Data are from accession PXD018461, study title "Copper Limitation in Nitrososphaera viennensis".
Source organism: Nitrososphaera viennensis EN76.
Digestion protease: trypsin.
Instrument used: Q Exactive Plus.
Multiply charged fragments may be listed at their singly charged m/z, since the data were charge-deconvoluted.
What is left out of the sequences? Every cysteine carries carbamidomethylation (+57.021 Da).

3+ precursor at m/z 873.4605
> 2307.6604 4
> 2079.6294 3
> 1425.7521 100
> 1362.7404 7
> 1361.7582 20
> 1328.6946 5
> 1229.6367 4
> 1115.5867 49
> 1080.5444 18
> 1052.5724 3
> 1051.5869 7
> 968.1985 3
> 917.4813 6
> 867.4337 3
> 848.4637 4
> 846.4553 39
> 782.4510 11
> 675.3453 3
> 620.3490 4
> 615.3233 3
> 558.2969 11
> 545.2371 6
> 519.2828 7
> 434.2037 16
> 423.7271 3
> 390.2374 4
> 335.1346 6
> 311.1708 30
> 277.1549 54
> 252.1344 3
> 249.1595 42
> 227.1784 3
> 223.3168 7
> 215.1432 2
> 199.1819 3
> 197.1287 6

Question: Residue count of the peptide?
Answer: Residue count: 23.

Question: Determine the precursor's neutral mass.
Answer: The expression (m/z − 1.00728) × 3 evaluates to 2617.360 Da.

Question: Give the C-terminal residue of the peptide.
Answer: The residue is lysine (K).

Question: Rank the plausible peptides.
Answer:
1. YLIEQGYNVIPVNPTAPEIM(ox)GRK: near certain

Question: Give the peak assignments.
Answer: 197.1287 -> PV internal; 249.1595 -> a2; 277.1549 -> b2; 311.1708 -> PVN internal; 335.1346 -> GYN internal; 390.2374 -> b3; 423.7271 -> y7^2; 434.2037 -> GYNV internal; 519.2828 -> b4; 558.2969 -> y10^2; 615.3233 -> y11^2; 620.3490 -> y5; 782.4510 -> y7-CH4SO; 846.4553 -> y7; 867.4337 -> b7; 917.4813 -> y8; 1051.5869 -> y10-CH4SO; 1080.5444 -> b9; 1115.5867 -> y10; 1229.6367 -> y11; 1328.6946 -> y12; 1361.7582 -> y13-CH4SO; 1425.7521 -> y13

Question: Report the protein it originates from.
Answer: Putative CoA-binding domain protein (NVIE_006260, A0A060HHM6), residues 39 to 61.

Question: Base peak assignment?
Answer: The ion y13 accounts for m/z 1425.7521: the last 13 residues (PVNPTAPEIMGRK), charge 1+.

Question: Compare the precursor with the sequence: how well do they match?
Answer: The error is +0.9 ppm, given a calculated m/z of 873.4597.